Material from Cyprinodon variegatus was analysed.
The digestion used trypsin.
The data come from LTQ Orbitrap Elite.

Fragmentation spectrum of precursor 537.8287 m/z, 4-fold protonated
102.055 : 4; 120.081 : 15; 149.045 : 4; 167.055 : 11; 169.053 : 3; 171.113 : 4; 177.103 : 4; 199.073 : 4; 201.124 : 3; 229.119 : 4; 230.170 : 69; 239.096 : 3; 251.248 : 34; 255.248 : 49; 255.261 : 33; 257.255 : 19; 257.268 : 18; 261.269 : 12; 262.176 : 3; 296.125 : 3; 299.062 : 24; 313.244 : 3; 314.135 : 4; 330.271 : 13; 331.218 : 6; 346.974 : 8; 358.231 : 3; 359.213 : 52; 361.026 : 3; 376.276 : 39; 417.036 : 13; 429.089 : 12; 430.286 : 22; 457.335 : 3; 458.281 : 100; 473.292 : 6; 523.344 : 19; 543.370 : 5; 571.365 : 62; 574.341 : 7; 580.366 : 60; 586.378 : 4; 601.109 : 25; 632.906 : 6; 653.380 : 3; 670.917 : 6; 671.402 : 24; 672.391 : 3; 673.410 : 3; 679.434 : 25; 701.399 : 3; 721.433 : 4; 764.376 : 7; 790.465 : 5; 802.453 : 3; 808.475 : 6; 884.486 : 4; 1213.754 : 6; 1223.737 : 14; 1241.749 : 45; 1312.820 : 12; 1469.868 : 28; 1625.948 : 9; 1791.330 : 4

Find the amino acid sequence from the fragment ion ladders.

The neutral mass calculated from the precursor m/z 537.8287 and charge 4+ is 2147.286 Da.

y ions read from the C-terminal end; the starting point is water plus a proton (19.018):
y1 376.276: +357.258 = K(+229.16)
y2 523.344: +147.068 = F
y3 580.366: +57.022 = G
y4 679.434: +99.068 = V
y5 808.475: +129.041 = E
Whole peptide (MH+) minus the last y ion: 1339.82 = unidentified residues

b series read N-terminus first; origin at a proton (1.007):
b1 359.213: +358.206 = E with the terminal +229.16
b2 458.281: +99.068 = V
b3 571.365: +113.084 = L/I
b? 884.486: +313.121 = unidentified residues
b? 1241.749: +357.263 = K(+229.16)
b? 1469.868: +228.119 = a gap that could be D + L/I, or E + V
b? 1625.948: +156.080 = a gap that could be G + V
Gap between the last b ion and the whole peptide (MH+, less water): 504.33 = a gap that could be F + K(+229.16)

Joining the ladders at b 1241.749 and y 808.475: 99.08 = V

The steps fix (tmt)-EVL{313.121}K(tmt)VEVGFK(tmt), where a mass stands for residues that they leave open. Mass does not tell L from I, so L stands for either.

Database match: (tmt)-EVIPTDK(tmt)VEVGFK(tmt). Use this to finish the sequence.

PTD weighs 313.127, for the gap of 313.121.
The peptide's calculated mass is 2147.281 Da.

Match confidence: confident
Matched peaks: b2 (458.28), tag ion (230.17), b3 (571.37), y3 (580.37), b1 (359.21), b7 (1241.75), y1 (376.28), b9 (1469.87), y4 (679.43), a2 (430.29), y2 (523.34), Imm-F (120.08), b7-H2O (1223.74), b11 (1625.95), TDK(tmt) internal (574.34), a7 (1213.75), y7++ (632.91), y5 (808.48), DK(tmt) internal (473.29), a1 (331.22), b8++ (670.92), y5-H2O (790.47), a3 (543.37), b6 (884.49), Imm-E (102.06), PTD internal (314.14), VE internal (229.12), K(tmt)VE internal (586.38), PTD-H2O internal (296.13), VE-CO internal (201.12), DK(tmt)VE internal (701.40), TDK(tmt)V internal (673.41), y2++ (262.18), K(tmt)V internal (457.34)